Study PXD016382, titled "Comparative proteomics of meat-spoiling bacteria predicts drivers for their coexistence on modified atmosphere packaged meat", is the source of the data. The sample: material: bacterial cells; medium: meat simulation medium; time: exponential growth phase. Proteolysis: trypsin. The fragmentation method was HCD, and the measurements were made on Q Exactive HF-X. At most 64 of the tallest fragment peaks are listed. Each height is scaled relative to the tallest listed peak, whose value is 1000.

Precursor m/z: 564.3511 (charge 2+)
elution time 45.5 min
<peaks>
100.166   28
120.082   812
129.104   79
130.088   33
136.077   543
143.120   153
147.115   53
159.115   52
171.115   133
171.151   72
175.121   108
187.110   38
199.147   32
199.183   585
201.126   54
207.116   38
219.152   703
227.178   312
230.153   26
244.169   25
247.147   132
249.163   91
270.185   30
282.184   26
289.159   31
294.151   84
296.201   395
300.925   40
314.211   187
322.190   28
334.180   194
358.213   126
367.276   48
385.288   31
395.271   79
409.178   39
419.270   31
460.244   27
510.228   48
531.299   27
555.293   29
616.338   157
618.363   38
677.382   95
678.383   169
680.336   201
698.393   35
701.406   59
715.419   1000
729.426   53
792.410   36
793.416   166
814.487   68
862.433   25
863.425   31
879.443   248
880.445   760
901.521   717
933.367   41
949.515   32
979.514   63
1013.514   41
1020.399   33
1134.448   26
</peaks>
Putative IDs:
* IISVPTTAIGR (firm)
Modified residues: none
Formula: C50H90N14O15
Precursor neutral mass: 1126.688 Da
Order taken from the database: T6-G10
Fragment annotation: {"175.121": "y1", "199.183": "a2", "227.178": "b2", "296.201": "b3-H2O", "314.211": "b3", "358.213": "y7^2+", "395.271": "b4-H2O", "618.363": "y6", "698.393": "y7-NH3", "715.419": "y7", "814.487": "y8", "901.521": "y9"}
Likely also present: LGYIGLTDM(+15.99)K (2+, m/z 563.80): y1 147.115, b2 171.115, y2 294.151, b3 334.180, y3 409.178, y4 510.228, y6 680.336, y9 1013.514